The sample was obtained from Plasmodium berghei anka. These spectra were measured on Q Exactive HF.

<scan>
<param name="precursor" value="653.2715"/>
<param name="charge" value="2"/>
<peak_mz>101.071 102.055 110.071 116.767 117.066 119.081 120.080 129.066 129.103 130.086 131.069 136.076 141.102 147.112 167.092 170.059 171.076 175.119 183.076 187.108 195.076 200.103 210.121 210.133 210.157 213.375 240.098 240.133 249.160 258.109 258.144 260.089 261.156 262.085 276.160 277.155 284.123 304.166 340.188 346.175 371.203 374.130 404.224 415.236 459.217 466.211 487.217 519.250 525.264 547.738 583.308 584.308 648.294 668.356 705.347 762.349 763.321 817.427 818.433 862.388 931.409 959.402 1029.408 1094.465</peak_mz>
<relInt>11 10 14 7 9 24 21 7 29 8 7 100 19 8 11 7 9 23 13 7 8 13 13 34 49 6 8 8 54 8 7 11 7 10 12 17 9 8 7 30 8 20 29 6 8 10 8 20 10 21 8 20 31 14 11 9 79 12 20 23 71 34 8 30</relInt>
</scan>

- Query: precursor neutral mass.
  From (m/z − 1.00728) × 2 we get 1304.528 Da.

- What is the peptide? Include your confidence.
  IYS[Phospho]VDEDTQR
Chance of being right: 99%

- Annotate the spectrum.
  175.12 y1, 404.22 y3, 519.25 y4, 648.29 y5, 763.32 y6, 862.39 y7, 277.16 b2, 931.41 y8-H3PO4, 466.21 y8-H3PO4++, 1094.47 y9-H3PO4, 547.74 y9-H3PO4++, 346.18 b3-H3PO4, 249.16 a2, 101.07 imm Q, 102.06 imm E, 136.08 imm Y

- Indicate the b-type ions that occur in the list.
  b2.

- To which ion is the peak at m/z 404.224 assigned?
  Identity of m/z 404.224: y3 - the last 3 residues (TQR), charge 1+.

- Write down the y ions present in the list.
  y1, y3, y4, y5, y6 and y7.

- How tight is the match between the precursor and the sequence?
  The mass error is -0.1 ppm, as the calculated m/z is 653.2716.